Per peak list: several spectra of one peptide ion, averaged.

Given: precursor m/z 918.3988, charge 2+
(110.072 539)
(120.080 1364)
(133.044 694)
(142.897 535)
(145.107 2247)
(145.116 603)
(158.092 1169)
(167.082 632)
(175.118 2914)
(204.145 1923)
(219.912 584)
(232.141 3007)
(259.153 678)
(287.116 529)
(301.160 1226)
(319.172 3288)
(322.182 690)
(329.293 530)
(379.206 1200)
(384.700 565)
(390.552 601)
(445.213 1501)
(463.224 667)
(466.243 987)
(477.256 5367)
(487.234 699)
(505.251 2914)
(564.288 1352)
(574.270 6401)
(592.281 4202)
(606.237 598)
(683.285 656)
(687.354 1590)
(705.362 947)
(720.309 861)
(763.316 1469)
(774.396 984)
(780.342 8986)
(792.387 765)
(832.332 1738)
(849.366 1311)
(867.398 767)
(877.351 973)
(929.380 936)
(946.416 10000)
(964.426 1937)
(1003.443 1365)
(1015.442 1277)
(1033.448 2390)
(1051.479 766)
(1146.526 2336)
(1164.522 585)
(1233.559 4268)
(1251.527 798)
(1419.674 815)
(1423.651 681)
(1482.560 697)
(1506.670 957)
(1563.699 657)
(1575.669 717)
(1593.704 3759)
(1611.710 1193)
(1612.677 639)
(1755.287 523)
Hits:
#1 (+144.10)-SSWSLSPS(+79.97)PGC(+57.02)SGFR	medium, 80%
#2 (+144.10)-SSWSLS(+79.97)PSPGC(+57.02)SGFR	very low, 15%
Peak identities (best match): 175.118 -> y1+, 322.182 -> y2+, 379.206 -> y3+, 466.243 -> y4+, 683.285 -> y6+, 780.342 -> y7+, 232.141 -> b1+, 319.172 -> b2+, 505.251 -> b3+, 592.281 -> b4+, 705.362 -> b5+, 792.387 -> b6+, 158.092 -> y1-NH3+, 763.316 -> y7-NH3+, 849.366 -> y8-H3PO4+, 946.416 -> y9-H3PO4+, 1033.448 -> y10-H3PO4+, 1146.526 -> y11-H3PO4+, 1233.559 -> y12-H3PO4+, 1506.670 -> y14-H3PO4+, 301.160 -> b2-H2O+, 487.234 -> b3-H2O+, 574.270 -> b4-H2O+, 687.354 -> b5-H2O+, 774.396 -> b6-H2O+, 1563.699 -> b14-H3PO4+, 204.145 -> a1+, 477.256 -> a3+, 564.288 -> a4+, 606.237 -> internal PGC(+57.02)SGF, 120.080 -> imm(F), 133.044 -> imm(C(cam)), 145.107 -> tag ion

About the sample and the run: Taxon: Mus musculus. Fragmentation = HCD.